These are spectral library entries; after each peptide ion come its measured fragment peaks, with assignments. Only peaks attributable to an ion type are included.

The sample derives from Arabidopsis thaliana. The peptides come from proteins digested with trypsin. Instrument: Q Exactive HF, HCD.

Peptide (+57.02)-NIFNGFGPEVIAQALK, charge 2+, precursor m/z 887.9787
129.103 = 3 [y1-H2O+];
144.077 = 29 [a1+];
147.113 = 7 [y1+];
172.072 = 22 [b1+];
200.104 = 4 [int AQ];
227.103 = 8 [int PE];
257.161 = 100 [a2+];
260.197 = 3 [y2+];
271.141 = 11 [int AQA];
284.125 = 4 [int GPE];
285.156 = 34 [b2+];
313.186 = 4 [int IAQ];
319.141 = 8 [int FNG];
326.172 = 11 [int PEV];
331.233 = 5 [y3+];
384.226 = 3 [int IAQA];
432.224 = 2 [b3+];
459.294 = 7 [y4+];
530.333 = 18 [y5+];
603.288 = 4 [b5+];
643.417 = 9 [y6+];
968.578 = 9 [y9+];
1025.601 = 17 [y10+];
1172.679 = 4 [y11+];
1229.701 = 5 [y12+];
1343.731 = 4 [y13+]
Match confidence: very likely, 90%

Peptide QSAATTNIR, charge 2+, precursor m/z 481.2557
74.061 = 27 [imm T];
84.045 = 75 [imm Q-NH3];
86.097 = 100 [imm L/I];
101.071 = 50 [a1+];
175.120 = 58 [y1+];
198.088 = 48 [b2-H2O+];
216.098 = 22 [b2+];
270.109 = 25 [b3-NH3+];
402.247 = 23 [y3+];
472.252 = 35 [parent-H2O++];
503.295 = 59 [y4+];
604.343 = 81 [y5+];
675.384 = 81 [y6+];
746.417 = 64 [y7+]
Match confidence: near certain, 99%

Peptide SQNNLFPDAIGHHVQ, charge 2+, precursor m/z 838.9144
120.081 = 23 [imm F];
199.072 = 30 [b2-NH3+];
216.098 = 98 [b2+];
313.115 = 25 [b3-NH3+];
342.178 = 38 [int NNL];
383.204 = 44 [y3+];
427.155 = 36 [b4-NH3+];
444.181 = 19 [b4+];
520.263 = 18 [y4+];
540.244 = 17 [b5-NH3+];
557.268 = 25 [b5+];
577.284 = 32 [y5+];
591.292 = 39 [int PDAIGH];
761.412 = 27 [y7+];
955.477 = 20 [y9-H2O+];
973.486 = 100 [y9+];
1120.552 = 33 [y10+]
Match confidence: near certain, 99%